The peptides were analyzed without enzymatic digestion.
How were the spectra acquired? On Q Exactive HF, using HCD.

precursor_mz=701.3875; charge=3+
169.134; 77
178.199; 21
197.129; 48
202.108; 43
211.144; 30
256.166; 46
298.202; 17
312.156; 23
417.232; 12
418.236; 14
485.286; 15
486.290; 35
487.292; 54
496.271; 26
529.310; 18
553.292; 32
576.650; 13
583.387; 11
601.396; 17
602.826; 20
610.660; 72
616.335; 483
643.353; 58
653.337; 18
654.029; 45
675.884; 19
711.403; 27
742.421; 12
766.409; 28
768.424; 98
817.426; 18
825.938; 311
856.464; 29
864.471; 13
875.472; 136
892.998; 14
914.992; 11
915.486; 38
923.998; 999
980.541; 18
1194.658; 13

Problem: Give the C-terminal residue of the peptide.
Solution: Threonine, T.

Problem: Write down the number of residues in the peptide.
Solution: Residues: 20.

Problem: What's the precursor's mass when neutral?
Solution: A neutral mass of 2101.141 Da follows from (m/z − 1.00728) × 3.

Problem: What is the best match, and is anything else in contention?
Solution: AAIPVDNARPLQNVNGRPVT
ID confidence: very strong

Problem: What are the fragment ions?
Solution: {"169.134": "internal PV-28", "197.129": "internal PV", "211.144": "internal IP", "256.166": "b3", "312.156": "internal PVD", "529.310": "y5", "616.335": "y17^3+", "643.353": "y6", "653.337": "internal PVDNAR", "654.029": "y18^3+", "675.884": "y12^2+", "711.403": "y13^2+", "742.421": "y7", "768.424": "y14^2+", "817.426": "y15-17^2+", "825.938": "y15^2+", "856.464": "y8", "875.472": "y16^2+", "914.992": "y17-18^2+", "915.486": "y17-17^2+", "923.998": "y17^2+", "980.541": "y18^2+", "1194.658": "y11"}